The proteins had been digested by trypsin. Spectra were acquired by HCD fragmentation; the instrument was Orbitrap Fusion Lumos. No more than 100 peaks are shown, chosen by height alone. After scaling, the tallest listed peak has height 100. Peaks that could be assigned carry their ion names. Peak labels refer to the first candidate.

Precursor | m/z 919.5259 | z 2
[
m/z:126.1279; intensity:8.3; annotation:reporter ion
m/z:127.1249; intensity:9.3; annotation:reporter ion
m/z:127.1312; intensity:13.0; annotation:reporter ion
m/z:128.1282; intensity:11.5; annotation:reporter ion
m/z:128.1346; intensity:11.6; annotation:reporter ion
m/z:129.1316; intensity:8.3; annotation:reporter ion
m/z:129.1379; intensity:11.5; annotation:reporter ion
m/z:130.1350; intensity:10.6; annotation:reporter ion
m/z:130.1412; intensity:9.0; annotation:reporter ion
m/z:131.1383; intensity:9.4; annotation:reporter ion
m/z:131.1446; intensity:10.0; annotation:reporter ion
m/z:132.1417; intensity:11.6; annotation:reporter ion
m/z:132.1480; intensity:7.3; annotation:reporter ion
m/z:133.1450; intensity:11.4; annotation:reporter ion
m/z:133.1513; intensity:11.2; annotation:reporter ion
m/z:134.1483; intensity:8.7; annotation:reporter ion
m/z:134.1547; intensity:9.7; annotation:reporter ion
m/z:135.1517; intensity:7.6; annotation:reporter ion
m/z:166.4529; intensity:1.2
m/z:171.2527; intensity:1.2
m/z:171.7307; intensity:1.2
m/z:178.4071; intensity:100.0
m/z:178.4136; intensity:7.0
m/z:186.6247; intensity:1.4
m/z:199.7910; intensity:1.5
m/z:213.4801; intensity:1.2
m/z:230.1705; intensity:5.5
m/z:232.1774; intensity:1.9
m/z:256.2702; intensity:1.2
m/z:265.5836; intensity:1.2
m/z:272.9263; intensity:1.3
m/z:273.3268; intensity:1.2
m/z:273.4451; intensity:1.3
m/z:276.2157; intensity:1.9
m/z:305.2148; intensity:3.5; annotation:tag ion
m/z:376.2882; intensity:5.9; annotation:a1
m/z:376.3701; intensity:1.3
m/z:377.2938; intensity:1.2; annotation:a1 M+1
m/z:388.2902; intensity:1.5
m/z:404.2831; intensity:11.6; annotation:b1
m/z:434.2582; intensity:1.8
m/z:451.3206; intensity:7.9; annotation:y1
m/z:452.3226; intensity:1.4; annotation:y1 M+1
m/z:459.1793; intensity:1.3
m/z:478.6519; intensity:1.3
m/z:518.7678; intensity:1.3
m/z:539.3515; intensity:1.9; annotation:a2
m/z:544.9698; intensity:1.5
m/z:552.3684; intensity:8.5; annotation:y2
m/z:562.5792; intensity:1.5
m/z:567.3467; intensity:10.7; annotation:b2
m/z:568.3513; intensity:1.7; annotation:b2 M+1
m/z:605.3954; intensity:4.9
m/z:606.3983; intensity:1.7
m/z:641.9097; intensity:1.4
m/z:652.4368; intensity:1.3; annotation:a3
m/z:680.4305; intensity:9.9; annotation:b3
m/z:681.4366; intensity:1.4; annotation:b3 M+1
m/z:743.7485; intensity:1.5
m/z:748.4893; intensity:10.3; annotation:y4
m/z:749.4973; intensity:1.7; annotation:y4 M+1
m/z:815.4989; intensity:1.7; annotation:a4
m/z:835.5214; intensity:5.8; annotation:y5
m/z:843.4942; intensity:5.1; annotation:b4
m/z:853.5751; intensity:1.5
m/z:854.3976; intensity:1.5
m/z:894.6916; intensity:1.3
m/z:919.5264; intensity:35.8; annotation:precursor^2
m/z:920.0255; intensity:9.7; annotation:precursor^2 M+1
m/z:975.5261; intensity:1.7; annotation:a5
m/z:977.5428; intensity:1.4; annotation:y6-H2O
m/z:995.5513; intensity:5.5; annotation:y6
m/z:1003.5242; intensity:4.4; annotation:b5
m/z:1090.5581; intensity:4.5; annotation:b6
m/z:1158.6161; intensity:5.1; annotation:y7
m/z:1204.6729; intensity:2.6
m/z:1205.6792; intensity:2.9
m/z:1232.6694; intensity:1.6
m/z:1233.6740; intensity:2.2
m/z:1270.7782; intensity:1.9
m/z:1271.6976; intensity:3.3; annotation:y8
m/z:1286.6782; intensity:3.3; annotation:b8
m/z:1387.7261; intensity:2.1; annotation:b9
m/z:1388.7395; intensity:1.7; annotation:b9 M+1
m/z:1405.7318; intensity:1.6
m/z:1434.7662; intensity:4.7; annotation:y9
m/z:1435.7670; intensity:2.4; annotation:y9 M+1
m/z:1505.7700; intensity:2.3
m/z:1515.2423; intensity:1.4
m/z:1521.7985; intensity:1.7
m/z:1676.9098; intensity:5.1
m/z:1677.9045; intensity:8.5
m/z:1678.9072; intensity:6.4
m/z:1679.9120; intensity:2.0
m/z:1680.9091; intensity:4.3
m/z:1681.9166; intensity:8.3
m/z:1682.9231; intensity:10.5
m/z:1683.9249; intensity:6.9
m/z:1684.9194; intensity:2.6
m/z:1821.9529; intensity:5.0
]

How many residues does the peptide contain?
10 residues long.

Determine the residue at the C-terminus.
The residue is lysine (K).

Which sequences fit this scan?
[TMTpro]-VYLYC[Carbamidomethyl]SPVTK[TMTpro], 99%

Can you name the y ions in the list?
y1, y2, y4, y5, y6, y7, y8 and y9.